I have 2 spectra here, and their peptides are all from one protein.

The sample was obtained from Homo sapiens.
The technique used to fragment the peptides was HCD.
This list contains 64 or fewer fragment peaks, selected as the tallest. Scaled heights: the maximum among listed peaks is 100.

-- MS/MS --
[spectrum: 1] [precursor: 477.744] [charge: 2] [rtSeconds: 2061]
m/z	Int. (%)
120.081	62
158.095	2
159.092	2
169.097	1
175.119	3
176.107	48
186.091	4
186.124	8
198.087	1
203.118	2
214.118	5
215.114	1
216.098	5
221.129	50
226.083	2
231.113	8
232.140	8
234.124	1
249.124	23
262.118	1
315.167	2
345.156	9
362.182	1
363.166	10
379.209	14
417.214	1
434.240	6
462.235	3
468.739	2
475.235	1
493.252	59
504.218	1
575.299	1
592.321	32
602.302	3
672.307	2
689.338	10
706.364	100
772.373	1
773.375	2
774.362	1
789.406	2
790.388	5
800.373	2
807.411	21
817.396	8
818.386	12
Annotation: y1 175.12; y2 232.14; y3 379.21; y4 493.25; y5 592.32; y6 706.36; y7 807.41; b2 249.12; b3 363.17; b4 462.24; y1-NH3 158.10; y2-NH3 215.11; y3-NH3 362.18; y5-NH3 575.30; y6-NH3 689.34; y7-H2O 789.41; y7-NH3 790.39; b2-H2O 231.11; b3-H2O 345.16; a2 221.13; a4 434.24; precursor-H2O²⁺ 468.74; internal NV-CO 186.12; internal TN-H2O 198.09; internal NV 214.12; internal TN 216.10; internal NF-CO 234.12; internal NF 262.12; internal TNV 315.17; immonium F 120.08
First choice: FTNVNFGR - 99%

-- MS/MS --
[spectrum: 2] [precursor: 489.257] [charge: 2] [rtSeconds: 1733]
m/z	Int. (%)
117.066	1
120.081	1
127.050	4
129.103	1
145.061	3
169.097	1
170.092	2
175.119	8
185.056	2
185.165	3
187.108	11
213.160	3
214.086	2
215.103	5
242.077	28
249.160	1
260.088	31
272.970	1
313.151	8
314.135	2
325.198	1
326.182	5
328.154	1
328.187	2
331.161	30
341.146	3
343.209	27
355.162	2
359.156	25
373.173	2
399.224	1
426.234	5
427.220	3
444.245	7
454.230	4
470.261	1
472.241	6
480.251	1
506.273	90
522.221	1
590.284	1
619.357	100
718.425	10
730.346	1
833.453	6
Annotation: y1 175.12; y3 343.21; y4 506.27; y5 619.36; y6 718.43; y7 833.45; b2 145.06; b3 260.09; b4 359.16; b5 472.24; y3-H2O 325.20; y3-NH3 326.18; b2-H2O 127.05; b3-H2O 242.08; b4-H2O 341.15; b5-H2O 454.23; a2 117.07; a4 331.16; a5 444.25; precursor-H2O²⁺ 480.25; internal PA 169.10; internal VI-CO 185.17; internal DV-CO 187.11; internal VI 213.16; internal DV 215.10; internal DVI 328.19
First choice: GSDVIYPAR - 99%

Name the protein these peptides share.
DnaJ homolog subfamily B member 1 (DNAJB1, P25685).

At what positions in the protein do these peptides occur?
FTNVNFGR (141-148), GSDVIYPAR (251-259).

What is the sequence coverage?
5% of the sequence (17 out of 340 residues).